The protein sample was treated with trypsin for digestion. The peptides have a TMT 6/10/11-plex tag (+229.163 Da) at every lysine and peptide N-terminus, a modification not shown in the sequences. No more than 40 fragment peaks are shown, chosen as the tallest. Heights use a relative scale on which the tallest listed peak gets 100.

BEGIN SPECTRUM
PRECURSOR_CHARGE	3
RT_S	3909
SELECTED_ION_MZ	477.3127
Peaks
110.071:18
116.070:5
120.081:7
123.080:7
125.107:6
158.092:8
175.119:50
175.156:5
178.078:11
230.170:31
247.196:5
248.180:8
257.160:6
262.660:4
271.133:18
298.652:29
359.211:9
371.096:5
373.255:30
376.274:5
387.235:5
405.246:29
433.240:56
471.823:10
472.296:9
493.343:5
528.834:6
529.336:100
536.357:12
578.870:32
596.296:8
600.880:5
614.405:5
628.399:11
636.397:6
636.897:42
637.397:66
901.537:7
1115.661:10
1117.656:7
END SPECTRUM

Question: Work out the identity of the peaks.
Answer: y1-NH3 158.092, y1 175.119, intact tag 230.170, y2-NH3 257.160, b1 359.211, y3 373.255, b4²⁺ 471.823, b2 472.296, b5²⁺ 529.336, y7²⁺ 536.357, b6²⁺ 578.870, b7²⁺ 628.399

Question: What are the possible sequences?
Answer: ELIKDVVR
Probability correct: 98%
Other candidates: n/a

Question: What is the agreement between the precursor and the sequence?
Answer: Calculated m/z: 477.3096; error: +6.5 ppm.

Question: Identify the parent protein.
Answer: 60S ribosomal protein L36 (PF3D7_1109900, Q8I713), residues 42 to 49.

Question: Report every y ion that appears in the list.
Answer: y1, y3 and y7.

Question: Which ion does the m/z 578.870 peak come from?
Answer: m/z 578.870: b6²⁺, the first 6 residues (ELIKDV), charge 2+.